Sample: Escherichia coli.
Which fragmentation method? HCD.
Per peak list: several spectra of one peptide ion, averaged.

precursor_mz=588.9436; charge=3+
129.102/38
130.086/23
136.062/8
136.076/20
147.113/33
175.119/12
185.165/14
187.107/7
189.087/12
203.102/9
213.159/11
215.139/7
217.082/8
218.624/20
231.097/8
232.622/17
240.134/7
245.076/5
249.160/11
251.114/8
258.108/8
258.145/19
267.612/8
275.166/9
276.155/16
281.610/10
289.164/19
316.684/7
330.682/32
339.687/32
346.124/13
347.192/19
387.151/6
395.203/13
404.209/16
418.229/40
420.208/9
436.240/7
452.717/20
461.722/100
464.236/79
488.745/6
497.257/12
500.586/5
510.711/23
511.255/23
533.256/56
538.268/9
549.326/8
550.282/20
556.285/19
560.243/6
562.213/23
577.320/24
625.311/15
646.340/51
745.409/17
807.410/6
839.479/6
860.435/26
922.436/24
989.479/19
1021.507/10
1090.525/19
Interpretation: S[Phospho]RTHLTEDVIN[Deamidated]AAEK 0.60; else SRT[Phospho]HLTEDVIN[Deamidated]AAEK 0.35
The site of the modification is ambiguous.
Protein: D-3-phosphoglycerate dehydrogenase (serA, P0A9T0)
Residues: 61-75
Organism: Escherichia coli
Peak labels under the best match: y1-H2O at 129.102; y1-NH3 at 130.086; y1 at 147.113; VI-CO internal at 185.165; TE-CO internal at 203.102; VI internal at 213.159; LT internal at 215.139; ED-CO internal at 217.082; TE internal at 231.097; b4-H3PO4++ at 232.622; ED internal at 245.076; N[Deamidated]AA internal at 258.108; y2-H2O at 258.145; y2 at 276.155; b4++ at 281.610; b5-H3PO4++ at 289.164; b6-H3PO4++ at 339.687; TED internal at 346.124; y3 at 347.192; N[Deamidated]AAE internal at 387.151; b7-H3PO4++ at 404.209; y4 at 418.229; b8-H3PO4++ at 461.722; b4-H3PO4 at 464.236; b8++ at 510.711; b9-H3PO4++ at 511.255; y5 at 533.256; precursor-H3PO4+++ at 556.285; b9++ at 560.243; b4 at 562.213; b5-H3PO4 at 577.320; b11-H3PO4++ at 625.311; y6 at 646.340; y7 at 745.409; b7-H3PO4 at 807.410; y8 at 860.435; b8-H3PO4 at 922.436; y9 at 989.479; b9-H3PO4 at 1021.507; y10 at 1090.525